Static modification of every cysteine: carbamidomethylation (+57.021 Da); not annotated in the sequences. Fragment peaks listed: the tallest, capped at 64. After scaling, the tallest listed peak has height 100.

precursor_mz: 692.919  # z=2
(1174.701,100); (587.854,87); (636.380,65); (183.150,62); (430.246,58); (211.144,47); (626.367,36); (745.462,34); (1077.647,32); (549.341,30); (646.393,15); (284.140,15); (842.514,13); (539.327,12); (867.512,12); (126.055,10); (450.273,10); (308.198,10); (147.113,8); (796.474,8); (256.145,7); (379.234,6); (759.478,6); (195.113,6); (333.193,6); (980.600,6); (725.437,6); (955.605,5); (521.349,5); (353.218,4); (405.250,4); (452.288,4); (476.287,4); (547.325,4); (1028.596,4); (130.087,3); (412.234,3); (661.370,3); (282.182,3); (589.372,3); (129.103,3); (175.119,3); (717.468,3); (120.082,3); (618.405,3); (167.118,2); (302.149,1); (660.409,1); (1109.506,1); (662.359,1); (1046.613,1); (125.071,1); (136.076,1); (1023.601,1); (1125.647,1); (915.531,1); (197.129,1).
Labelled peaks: 1174.701 -> y11; 587.854 -> y11++; 636.380 -> y12++; 183.150 -> a2; 430.246 -> y3; 211.144 -> b2; 626.367 -> y5; 1077.647 -> y10; 549.341 -> int PPLAAV; 284.140 -> int PW; 539.327 -> y10++; 867.512 -> y8; 450.273 -> int PPLAA; 308.198 -> b3; 147.113 -> y1; 796.474 -> y7; 256.145 -> int PW-CO; 379.234 -> int PPLA; 759.478 -> b8; 195.113 -> int PP; 333.193 -> y2; 980.600 -> y9; 725.437 -> y6; 955.605 -> b10; 353.218 -> int PLAA; 405.250 -> b4; 452.288 -> int PLAAV; 476.287 -> int PPPLA; 547.325 -> int PPPLAA; 130.087 -> y1-NH3; 412.234 -> y3-H2O; 282.182 -> int PLA; 589.372 -> b6; 129.103 -> y1-H2O; 167.118 -> int PP-CO; 660.409 -> b7; 197.129 -> int VP
Top hit: LPPPLAAVPVPWK
Chance of being right: 99%
Lower-ranked matches: none
Modified residues: none; Calculated mass: 1383.8278 Da; From protein: Guanine nucleotide exchange factor for Rab-3A (RAB3IL1, Q8TBN0); Order not shown by the fragments: P9-V10

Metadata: The origin of the sample is Homo sapiens. MS2 fragmentation method: HCD.